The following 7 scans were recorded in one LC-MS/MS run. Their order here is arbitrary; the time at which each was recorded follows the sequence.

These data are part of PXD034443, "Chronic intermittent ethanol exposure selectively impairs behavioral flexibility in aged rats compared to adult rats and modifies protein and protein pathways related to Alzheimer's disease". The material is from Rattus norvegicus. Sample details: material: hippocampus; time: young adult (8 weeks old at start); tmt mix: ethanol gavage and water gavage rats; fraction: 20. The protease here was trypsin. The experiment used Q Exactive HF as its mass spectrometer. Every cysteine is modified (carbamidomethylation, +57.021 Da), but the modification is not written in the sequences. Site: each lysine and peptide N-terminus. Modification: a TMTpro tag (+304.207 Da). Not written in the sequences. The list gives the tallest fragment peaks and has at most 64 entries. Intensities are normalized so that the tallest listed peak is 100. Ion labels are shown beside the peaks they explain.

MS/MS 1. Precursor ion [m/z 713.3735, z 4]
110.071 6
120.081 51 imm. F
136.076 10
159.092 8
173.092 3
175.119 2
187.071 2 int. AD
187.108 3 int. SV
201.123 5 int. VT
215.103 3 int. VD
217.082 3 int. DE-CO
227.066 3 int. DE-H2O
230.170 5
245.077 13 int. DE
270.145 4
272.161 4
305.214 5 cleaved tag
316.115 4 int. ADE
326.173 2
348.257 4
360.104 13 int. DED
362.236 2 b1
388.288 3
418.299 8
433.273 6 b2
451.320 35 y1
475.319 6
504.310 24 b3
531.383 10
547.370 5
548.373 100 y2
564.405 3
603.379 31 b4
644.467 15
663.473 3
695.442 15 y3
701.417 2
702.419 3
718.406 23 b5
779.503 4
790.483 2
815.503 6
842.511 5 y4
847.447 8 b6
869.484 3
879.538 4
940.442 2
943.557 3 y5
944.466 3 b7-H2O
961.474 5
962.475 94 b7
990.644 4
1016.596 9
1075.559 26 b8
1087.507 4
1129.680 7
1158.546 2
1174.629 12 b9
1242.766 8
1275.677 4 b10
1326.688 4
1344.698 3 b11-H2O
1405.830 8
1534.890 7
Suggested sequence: GAAVDEDIVTSVADEMTFFPK
Probability correct: 99%
Other candidates: none close
RT: 102.2 min

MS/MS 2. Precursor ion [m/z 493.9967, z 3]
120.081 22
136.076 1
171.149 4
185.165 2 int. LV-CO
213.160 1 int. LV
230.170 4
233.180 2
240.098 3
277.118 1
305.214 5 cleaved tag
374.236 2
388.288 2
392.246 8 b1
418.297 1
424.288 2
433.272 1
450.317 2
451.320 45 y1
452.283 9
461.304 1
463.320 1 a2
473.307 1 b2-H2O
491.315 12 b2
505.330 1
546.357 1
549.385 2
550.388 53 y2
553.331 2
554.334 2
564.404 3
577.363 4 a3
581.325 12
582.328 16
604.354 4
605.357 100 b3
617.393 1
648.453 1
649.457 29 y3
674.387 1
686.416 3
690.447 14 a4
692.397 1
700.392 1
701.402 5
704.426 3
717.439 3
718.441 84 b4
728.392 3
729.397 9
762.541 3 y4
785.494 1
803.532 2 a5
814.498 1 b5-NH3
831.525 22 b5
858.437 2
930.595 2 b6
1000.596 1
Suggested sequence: SVNLLVVK
Probability correct: 99%
Other candidates: none close
RT: 74.7 min

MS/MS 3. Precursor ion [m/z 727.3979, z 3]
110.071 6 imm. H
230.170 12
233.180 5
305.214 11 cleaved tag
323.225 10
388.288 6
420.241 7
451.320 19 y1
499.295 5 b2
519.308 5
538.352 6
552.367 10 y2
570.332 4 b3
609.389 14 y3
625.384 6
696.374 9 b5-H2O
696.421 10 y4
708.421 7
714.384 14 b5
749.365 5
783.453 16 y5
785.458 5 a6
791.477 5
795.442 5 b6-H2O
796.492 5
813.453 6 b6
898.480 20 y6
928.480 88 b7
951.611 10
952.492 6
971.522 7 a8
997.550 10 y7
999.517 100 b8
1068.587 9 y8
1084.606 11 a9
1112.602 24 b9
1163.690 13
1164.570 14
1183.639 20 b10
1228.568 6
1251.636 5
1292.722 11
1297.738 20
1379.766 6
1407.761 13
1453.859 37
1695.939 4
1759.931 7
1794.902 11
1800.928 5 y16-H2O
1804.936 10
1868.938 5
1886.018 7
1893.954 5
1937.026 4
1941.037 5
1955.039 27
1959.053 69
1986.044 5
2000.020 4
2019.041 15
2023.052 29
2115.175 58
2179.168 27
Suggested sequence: GHAGSVDAIAVDSSGTK
Probability correct: 99%
Other candidates: none close
RT: 41.4 min

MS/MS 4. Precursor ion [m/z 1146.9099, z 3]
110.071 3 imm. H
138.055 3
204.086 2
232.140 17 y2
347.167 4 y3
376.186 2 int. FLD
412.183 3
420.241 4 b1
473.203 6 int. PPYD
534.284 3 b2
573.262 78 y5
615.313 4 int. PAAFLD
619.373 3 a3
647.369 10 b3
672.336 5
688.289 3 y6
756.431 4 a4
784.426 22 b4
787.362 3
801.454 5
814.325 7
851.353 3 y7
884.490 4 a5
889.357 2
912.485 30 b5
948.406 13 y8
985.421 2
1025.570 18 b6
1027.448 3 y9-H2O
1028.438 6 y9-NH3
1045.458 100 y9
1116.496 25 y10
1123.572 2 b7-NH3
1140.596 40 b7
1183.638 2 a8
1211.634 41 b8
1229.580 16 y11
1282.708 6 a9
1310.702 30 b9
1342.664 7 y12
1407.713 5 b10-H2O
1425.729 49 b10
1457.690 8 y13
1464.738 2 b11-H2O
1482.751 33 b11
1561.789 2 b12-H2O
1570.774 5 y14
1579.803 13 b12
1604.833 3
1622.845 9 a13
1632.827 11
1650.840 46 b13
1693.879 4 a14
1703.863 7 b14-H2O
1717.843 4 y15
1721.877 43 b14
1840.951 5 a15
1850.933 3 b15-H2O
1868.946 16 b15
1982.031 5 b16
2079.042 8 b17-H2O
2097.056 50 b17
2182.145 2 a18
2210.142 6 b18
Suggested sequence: DNLHQIDAVDGPAAFLDILAPPYDPEDGR
Probability correct: 99%
Other candidates: none close
RT: 100.3 min

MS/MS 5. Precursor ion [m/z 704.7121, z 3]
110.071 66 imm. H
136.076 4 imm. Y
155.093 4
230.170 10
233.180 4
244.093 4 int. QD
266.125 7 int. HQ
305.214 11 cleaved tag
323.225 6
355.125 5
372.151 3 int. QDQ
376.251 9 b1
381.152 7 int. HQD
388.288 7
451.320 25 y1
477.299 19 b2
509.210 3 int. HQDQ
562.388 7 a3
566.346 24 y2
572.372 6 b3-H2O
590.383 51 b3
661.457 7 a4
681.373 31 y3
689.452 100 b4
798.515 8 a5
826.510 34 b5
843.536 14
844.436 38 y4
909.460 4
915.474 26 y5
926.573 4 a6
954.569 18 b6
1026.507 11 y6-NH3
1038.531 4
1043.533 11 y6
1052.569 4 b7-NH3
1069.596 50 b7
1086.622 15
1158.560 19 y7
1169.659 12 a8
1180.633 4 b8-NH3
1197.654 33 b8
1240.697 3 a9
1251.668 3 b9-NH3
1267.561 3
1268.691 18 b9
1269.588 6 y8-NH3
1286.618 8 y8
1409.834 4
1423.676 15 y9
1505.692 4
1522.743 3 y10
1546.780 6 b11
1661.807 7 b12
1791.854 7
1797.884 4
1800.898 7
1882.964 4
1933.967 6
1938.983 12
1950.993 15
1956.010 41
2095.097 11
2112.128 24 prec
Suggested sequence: ATIVHQDQAYDDK
Probability correct: 99%
Other candidates: none close
RT: 38.7 min

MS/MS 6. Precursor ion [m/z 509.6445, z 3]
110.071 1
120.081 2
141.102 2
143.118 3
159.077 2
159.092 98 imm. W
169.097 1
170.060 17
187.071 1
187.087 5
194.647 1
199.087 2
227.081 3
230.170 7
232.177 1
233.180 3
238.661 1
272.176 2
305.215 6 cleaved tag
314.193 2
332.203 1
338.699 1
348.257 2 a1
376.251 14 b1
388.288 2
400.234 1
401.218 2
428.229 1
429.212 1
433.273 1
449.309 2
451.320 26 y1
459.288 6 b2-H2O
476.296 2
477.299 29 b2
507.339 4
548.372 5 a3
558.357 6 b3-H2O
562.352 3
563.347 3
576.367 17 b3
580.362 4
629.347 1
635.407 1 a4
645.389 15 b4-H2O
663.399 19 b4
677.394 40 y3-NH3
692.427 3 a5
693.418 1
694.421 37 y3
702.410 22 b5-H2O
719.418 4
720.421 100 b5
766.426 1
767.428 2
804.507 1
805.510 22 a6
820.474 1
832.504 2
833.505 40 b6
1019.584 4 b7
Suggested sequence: ATVSGLWGK
Probability correct: 99%
Other candidates: none close
RT: 67.3 min

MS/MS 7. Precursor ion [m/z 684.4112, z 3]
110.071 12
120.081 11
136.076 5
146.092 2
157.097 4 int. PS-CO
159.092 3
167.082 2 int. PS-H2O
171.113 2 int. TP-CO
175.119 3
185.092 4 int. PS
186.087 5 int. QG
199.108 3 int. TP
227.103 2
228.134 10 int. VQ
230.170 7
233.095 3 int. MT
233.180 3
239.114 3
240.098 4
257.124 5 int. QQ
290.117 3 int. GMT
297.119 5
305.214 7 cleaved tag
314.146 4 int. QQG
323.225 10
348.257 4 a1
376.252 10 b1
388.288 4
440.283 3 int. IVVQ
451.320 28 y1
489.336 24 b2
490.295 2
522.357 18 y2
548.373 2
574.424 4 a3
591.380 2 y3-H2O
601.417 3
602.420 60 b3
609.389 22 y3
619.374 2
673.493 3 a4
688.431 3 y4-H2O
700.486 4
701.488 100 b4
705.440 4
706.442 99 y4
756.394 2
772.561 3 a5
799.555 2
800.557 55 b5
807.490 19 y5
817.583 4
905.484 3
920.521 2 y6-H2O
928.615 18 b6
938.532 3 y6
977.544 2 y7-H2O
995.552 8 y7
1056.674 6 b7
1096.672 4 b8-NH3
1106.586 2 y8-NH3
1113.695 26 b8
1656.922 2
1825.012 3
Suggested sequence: ALIVVQQGMTPSAK
Probability correct: 99%
Other candidates: none close
RT: 73.3 min